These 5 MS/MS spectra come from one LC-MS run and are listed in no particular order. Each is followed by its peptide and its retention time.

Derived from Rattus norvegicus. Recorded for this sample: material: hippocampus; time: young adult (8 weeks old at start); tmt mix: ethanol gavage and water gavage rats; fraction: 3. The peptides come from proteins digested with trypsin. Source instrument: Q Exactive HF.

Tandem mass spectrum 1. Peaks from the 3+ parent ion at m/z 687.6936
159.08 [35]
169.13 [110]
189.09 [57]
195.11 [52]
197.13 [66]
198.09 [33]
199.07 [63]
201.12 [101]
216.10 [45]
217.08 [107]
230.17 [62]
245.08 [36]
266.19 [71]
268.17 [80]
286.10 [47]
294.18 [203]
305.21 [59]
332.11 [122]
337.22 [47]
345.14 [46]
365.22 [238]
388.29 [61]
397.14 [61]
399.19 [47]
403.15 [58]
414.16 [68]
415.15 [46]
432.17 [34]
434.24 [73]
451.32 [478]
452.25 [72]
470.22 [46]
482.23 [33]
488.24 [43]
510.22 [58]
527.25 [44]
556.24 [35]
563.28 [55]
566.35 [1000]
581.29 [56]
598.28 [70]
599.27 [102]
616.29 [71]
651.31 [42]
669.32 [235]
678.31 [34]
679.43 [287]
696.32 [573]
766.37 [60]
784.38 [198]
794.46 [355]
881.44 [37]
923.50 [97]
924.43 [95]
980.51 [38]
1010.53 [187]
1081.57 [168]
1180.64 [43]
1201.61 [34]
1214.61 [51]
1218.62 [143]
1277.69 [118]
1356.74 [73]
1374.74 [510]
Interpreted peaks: y(1) +K(+304.21) at 451.32, y(2) +D at 566.35, y(3) +I at 679.43, y(4) +D at 794.46, y(5) +E at 923.50, y(6) +S at 1010.53, y(7) +A at 1081.57, y(8) +V at 1180.64, y(9) +P at 1277.69, y(10) +P at 1374.74, b(2) +QS at 216.10, b(3) +E at 345.14, b(4) +S at 432.17, b(6) +IA at 616.29, b(8) +AP at 784.38, b(9) +P at 881.44, b(10) +V at 980.51, y(10)-H2O at 1356.74, b(2)-H2O at 198.09, b(2)-NH3 at 199.07, b(4)-H2O at 414.16, b(4)-NH3 at 415.15, b(5)-H2O at 527.25, b(6)-H2O at 598.28, b(6)-NH3 at 599.27, b(7)-H2O at 669.32, b(8)-H2O at 766.37, internal-AS at 159.08, internal-PV-CO at 169.13, internal-SE-CO at 189.09, internal-PP at 195.11, internal-PV at 197.13, internal-SI at 201.12, internal-SE at 217.08, internal-ED at 245.08, internal-PVA at 268.17, internal-PPV at 294.18, internal-SED at 332.11, internal-APPV at 365.22, internal-ASED at 403.15, internal-PPVAS at 452.25, internal-PPVASE at 581.29, cleaved tag at 305.21
Ranking:
1. QSESIAAPPVASEDIDK(+304.21): 0.99
Recorded at 67.9 min

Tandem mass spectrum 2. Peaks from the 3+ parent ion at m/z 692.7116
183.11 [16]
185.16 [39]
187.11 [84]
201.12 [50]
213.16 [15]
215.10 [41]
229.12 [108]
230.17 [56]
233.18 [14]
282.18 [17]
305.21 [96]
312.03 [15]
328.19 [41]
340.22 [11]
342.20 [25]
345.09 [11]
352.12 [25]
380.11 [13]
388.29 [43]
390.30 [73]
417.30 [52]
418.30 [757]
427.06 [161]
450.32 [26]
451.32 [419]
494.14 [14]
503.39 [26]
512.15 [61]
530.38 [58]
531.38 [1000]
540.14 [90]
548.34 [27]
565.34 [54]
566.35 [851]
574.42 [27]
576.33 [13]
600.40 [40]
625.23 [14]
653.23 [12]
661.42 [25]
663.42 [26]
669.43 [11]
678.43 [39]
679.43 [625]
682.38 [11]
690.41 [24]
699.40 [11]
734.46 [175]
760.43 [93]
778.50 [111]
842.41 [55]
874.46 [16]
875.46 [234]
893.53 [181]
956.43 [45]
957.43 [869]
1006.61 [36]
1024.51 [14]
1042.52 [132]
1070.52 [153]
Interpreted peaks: y(1) +K(+304.21) at 451.32, y(2) +D at 566.35, y(3) +L at 679.43, y(3)++ at 340.22, y(4) +V at 778.50, y(5) +D at 893.53, y(6) +L at 1006.61, b(1) +(+304.21)-L at 418.30, b(2) +I at 531.38, b(3) +C(+47.98) at 682.38, b(4) +C(+57.02) at 842.41, b(5) +D at 957.43, b(6) +I at 1070.52, y(2)-H2O at 548.34, y(3)-H2O at 661.42, a(1) at 390.30, a(2) at 503.39, a(6) at 1042.52, internal-VL-CO at 185.16, internal-DV-CO at 187.11, internal-DI-CO at 201.12, internal-VL at 213.16, internal-DV at 215.10, internal-DI at 229.12, internal-C(+47.98)C(+57.02) at 312.03, internal-LDV at 328.19, internal-DIL at 342.20, internal-C(+47.98)C(+57.02)D at 427.06, internal-IC(+47.98)C(+57.02)D at 540.14, cleaved tag at 305.21
Ranking:
1. (+304.21)-LIC(+47.98)C(+57.02)DILDVLDK(+304.21): 0.90
Recorded at 108.4 min

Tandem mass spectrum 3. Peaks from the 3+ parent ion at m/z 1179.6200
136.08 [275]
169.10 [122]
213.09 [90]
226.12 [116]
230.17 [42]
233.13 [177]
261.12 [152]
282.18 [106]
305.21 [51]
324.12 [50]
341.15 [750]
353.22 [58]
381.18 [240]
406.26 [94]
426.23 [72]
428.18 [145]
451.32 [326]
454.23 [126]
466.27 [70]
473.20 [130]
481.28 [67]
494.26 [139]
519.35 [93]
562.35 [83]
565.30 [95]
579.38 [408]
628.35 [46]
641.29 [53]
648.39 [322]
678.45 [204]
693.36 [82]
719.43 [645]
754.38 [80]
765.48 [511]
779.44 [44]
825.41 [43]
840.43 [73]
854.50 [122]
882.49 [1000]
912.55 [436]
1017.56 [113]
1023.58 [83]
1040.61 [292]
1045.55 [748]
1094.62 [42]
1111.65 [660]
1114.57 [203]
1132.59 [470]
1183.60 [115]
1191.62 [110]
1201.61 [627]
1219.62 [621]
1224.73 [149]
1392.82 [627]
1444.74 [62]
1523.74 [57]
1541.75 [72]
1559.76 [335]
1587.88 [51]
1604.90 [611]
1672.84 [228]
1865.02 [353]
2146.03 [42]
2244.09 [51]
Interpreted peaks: y(1) +K(+304.21) at 451.32, y(2) +Q at 579.38, y(3) +V at 678.45, y(4) +S at 765.48, y(5) +F at 912.55, y(6) +Q at 1040.61, y(7) +A at 1111.65, y(8) +I at 1224.73, y(10) +PA at 1392.82, y(12) +PD at 1604.90, y(14) +PY at 1865.02, b(1) +(+304.21)-T at 406.26, b(2) +L at 519.35, b(3) +E at 648.39, b(4) +A at 719.43, b(5) +Y at 882.49, b(6) +Y at 1045.55, b(7) +S at 1132.59, b(8) +S at 1219.62, b(10) +PQ at 1444.74, b(11) +D at 1559.76, b(12) +L at 1672.84, y(2)-NH3 at 562.35, y(6)-NH3 at 1023.58, y(7)-NH3 at 1094.62, y(12)-NH3 at 1587.88, b(7)-H2O at 1114.57, b(8)-H2O at 1201.61, b(11)-H2O at 1541.75, a(5) at 854.50, a(6) at 1017.56, a(8) at 1191.62, internal-PA at 169.10, internal-PD at 213.09, internal-PQ at 226.12, internal-PY-CO at 233.13, internal-PY at 261.12, internal-PAI at 282.18, internal-PQD at 341.15, internal-PAIA at 353.22, internal-PDPA at 381.18, internal-SPQD at 428.18, internal-PQDL at 454.23, internal-PYPD at 473.20, internal-PAIAQ at 481.28, internal-PDPAI at 494.26, internal-PDPAIA at 565.30, internal-PAIAQF at 628.35, internal-PYPDPA at 641.29, immonium Y at 136.08, cleaved tag at 305.21
Ranking:
1. (+304.21)-TLEAYYSSPQDLPYPDPAIAQFSVQK(+304.21): 0.99
Recorded at 102.6 min

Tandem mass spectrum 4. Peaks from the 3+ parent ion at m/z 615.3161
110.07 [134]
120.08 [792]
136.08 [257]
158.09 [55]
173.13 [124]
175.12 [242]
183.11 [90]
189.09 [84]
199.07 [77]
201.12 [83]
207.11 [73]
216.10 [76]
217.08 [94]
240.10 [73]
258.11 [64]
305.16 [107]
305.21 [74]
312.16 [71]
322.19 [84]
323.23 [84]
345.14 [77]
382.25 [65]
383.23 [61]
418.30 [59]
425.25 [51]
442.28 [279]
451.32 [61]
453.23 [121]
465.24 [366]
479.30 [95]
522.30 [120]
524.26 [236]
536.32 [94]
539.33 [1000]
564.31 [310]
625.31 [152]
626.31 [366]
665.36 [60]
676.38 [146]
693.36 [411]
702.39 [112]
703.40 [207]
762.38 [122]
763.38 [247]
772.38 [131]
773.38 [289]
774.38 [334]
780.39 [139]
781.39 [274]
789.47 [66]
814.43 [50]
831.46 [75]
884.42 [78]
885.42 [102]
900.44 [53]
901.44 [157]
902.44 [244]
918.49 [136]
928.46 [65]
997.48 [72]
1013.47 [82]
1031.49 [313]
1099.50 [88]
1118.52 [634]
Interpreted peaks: y(1) +R at 175.12, y(4) +PLG at 442.28, y(5) +P at 539.33, y(6) +Y at 702.39, b(1) +(+304.21)-C(+57.02) at 465.24, b(2) +V at 564.31, b(3) +E at 693.36, b(4) +S at 780.39, y(1)-NH3 at 158.09, y(4)-NH3 at 425.25, y(5)-NH3 at 522.30, y(9)-NH3++ at 524.26, b(4)-H2O at 762.38, a(2) at 536.32, a(3) at 665.36, internal-ES-CO at 189.09, internal-ES-H2O at 199.07, internal-SQ at 216.10, internal-ES at 217.08, immonium F at 120.08, immonium Y at 136.08, cleaved tag at 305.21
Ranking:
1. (+304.21)-C(+57.02)VESFSQYPPLGR: 0.99
Recorded at 76.6 min

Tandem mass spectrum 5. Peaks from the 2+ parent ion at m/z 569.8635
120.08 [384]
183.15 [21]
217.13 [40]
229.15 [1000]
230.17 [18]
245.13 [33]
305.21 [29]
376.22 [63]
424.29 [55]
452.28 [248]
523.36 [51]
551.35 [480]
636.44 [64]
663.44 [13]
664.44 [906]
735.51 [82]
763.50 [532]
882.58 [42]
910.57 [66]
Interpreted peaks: y(2) +PL at 229.15, y(3) +F at 376.22, b(1) +(+304.21)-F at 452.28, b(2) +V at 551.35, b(3) +L at 664.44, b(4) +V at 763.50, b(5) +F at 910.57, a(1) at 424.29, a(2) at 523.36, a(3) at 636.44, a(4) at 735.51, a(5) at 882.58, internal-FP-CO at 217.13, internal-FP at 245.13, immonium F at 120.08, cleaved tag at 305.21
Ranking:
1. (+304.21)-FVLVFPL: 0.95
Recorded at 109.5 min